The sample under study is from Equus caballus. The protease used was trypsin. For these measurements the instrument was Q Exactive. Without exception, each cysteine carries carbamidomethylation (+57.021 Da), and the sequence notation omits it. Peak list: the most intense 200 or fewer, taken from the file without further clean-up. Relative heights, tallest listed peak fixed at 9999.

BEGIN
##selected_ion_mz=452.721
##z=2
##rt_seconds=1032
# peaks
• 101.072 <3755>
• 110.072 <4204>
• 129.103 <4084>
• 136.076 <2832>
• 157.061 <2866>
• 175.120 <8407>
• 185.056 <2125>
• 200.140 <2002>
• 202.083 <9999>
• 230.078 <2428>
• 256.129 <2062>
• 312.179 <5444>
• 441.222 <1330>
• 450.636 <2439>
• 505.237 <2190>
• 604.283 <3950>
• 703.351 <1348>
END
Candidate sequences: {"SNVYEHR": "99%"}
Mods: none
Intensity explained: 64%
Bond coverage: 5 of 6
Protein match: Fetuin B (FETUB, F6RRV1)
Residues: 73-79
Taxon: Equus caballus
Observed mass: 903.427 Da
Peptide ends: one end was not made by the enzyme
Annotated peaks: 110.072 imm(H); 136.076 imm(Y); 175.120 y1; 185.056 b2-NH3; 202.083 b2; 312.179 y2; 441.222 y3; 604.283 y4; 703.351 y5